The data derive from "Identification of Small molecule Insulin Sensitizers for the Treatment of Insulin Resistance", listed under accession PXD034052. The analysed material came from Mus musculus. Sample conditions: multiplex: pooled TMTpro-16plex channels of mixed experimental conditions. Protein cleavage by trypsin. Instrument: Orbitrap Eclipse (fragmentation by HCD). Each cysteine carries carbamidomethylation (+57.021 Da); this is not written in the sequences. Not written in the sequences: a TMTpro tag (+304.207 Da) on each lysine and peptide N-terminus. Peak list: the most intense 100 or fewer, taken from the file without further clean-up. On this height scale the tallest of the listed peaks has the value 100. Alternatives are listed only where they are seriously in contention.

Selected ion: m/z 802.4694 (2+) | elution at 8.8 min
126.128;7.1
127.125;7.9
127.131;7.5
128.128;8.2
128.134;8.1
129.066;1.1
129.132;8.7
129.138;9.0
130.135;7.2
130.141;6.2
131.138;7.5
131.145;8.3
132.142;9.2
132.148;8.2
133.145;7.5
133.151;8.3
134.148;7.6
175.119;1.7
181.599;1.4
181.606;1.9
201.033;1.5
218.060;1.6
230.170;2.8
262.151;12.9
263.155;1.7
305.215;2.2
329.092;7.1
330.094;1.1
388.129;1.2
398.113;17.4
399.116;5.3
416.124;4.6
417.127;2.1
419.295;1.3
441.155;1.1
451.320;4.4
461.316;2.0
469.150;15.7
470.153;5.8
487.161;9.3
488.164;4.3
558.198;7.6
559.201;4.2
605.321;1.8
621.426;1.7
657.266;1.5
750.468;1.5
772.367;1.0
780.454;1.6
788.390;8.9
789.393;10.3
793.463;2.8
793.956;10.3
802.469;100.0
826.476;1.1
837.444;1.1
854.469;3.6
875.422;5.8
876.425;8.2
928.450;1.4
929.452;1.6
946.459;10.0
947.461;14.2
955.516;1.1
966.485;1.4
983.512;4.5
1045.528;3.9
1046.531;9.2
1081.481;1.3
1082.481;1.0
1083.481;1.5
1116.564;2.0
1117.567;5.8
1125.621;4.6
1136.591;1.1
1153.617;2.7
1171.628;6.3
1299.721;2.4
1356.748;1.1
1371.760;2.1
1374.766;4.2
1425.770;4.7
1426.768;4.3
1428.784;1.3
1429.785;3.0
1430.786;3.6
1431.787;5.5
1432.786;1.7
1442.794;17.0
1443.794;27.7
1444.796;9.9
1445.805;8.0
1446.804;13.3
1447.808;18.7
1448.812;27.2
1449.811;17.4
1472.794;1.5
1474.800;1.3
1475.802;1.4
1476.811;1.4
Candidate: RTYEEGLK, probability 90%
PTMs: only the fixed ones
Chemical formula: C59[13C]14H120N14[15N]4O21
Calculated mass: 1602.9227 Da
Intensity explained: 41%
Taxon: Mus musculus
Precursor neutral mass: 1602.924 Da
Peak assignments: 126.128: reporter ion | 127.125: reporter ion | 127.131: reporter ion | 128.128: reporter ion | 128.134: reporter ion | 129.132: reporter ion | 129.138: reporter ion | 130.135: reporter ion | 130.141: reporter ion | 131.138: reporter ion | 131.145: reporter ion | 132.142: reporter ion | 132.148: reporter ion | 133.145: reporter ion | 133.151: reporter ion | 134.148: reporter ion | 305.215: cleaved tag | 451.320: y1 | 461.316: b1 | 621.426: y3 | 750.468: y4 | 793.463: precursor-H2O++ | 793.956: precursor-NH3++ | 802.469: precursor++ | 826.476: a4 | 837.444: b4-NH3 | 854.469: b4 | 955.516: a5 | 966.485: b5-NH3 | 983.512: b5 | 1125.621: y7-H2O | 1136.591: b7-NH3 | 1153.617: b7